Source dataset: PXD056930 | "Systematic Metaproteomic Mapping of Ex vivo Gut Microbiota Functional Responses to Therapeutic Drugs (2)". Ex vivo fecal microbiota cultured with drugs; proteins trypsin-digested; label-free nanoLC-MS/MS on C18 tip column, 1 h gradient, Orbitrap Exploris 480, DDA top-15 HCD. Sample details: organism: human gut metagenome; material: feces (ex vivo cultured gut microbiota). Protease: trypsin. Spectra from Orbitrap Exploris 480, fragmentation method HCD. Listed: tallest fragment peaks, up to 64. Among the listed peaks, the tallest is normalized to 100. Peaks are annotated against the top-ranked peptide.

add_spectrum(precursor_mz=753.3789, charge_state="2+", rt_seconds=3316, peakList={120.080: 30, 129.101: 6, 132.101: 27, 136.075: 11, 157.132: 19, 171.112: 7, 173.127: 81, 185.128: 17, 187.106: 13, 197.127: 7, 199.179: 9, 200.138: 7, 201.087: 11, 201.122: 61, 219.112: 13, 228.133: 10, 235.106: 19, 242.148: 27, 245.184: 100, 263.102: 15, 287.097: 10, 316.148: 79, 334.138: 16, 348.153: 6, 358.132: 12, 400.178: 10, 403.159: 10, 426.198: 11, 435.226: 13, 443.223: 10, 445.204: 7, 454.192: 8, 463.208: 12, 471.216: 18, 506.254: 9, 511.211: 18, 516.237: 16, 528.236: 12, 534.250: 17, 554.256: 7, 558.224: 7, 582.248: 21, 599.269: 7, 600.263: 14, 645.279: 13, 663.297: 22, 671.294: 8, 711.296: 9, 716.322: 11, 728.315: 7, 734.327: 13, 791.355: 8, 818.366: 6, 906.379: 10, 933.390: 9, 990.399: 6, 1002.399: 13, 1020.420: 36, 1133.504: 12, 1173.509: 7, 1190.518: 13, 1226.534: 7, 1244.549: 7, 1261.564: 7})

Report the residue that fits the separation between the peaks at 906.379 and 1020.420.
Subtraction gives 114.041, which matches the residue mass of asparagine (N) (114.043).

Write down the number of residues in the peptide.
Residue count: 15.

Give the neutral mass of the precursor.
The calculation (m/z − 1.00728) × 2 returns 1504.743 Da.

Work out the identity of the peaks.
[(132.101, "y1"), (245.184, "y2"), (201.122, "b2"), (316.148, "b3"), (534.250, "b5"), (663.297, "b6"), (734.327, "b7"), (791.355, "b8"), (906.379, "b9"), (1020.420, "b10"), (1133.504, "b11"), (1190.518, "b12"), (1261.564, "b13"), (445.204, "b4-18"), (516.237, "b5-18"), (645.279, "b6-18"), (716.322, "b7-18"), (1173.509, "b12-17"), (173.127, "a2"), (506.254, "a5"), (157.132, "int. AL-28"), (171.112, "int. IG"), (185.128, "int. AL"), (200.138, "int. NI-28"), (201.087, "int. AE"), (219.112, "int. FA"), (228.133, "int. NI"), (235.106, "int. DF-28"), (242.148, "int. IGA"), (263.102, "int. DF"), (287.097, "int. GDN"), (334.138, "int. DFA"), (348.153, "int. FAE"), (358.132, "int. AGDN"), (400.178, "int. GDNI"), (120.080, "imm. F")]

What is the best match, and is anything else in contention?
SLDFAEAGDNIGALL (confidence 99%)

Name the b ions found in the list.
b2, b3, b5, b6, b7, b8, b9, b10, b11, b12 and b13.

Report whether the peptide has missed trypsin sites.
None present.

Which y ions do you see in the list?
y1 and y2.